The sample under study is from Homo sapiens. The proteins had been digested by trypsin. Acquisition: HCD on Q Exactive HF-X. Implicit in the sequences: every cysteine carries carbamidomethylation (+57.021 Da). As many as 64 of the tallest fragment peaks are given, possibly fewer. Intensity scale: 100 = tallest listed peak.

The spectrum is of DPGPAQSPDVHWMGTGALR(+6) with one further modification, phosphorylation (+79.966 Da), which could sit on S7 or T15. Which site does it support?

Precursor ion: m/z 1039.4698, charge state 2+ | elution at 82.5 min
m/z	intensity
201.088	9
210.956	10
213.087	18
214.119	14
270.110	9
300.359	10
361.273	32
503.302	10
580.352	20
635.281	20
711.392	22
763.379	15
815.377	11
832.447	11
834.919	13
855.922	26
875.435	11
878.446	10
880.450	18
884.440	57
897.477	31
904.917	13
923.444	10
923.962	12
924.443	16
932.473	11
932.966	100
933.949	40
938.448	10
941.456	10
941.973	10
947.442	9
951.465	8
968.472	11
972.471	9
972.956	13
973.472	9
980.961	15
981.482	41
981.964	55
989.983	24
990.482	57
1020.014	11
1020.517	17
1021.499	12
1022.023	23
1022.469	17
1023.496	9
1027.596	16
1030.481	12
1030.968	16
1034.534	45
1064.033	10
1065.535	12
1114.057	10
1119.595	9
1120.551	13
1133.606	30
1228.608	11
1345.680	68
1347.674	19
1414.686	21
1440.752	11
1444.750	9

The assignment to S7 agrees with y8 at 897.477, y9 at 1034.534 and y12 at 1345.680, while the assignment to T15 does not. The site of modification is S7; the peptide is DPGPAQS(ph)PDVHWMGTGALR(+6).

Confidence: almost certain
Assigned peaks: b2 213.09 | b3 270.11 | y6 580.35 | b7-H3PO4 635.28 | y7 711.39 | y16-H3PO4 2+ 855.92 | y8-NH3 880.45 | y17-H3PO4 2+ 884.44 | y8 897.48 | y16 2+ 904.92 | y18-H3PO4 2+ 932.97 | y18-H2O 2+ 972.96 | y18 2+ 981.96 | precursor-H3PO4 2+ 990.48 | precursor-NH3 2+ 1030.97 | y9 1034.53 | y10 1133.61 | y12 1345.68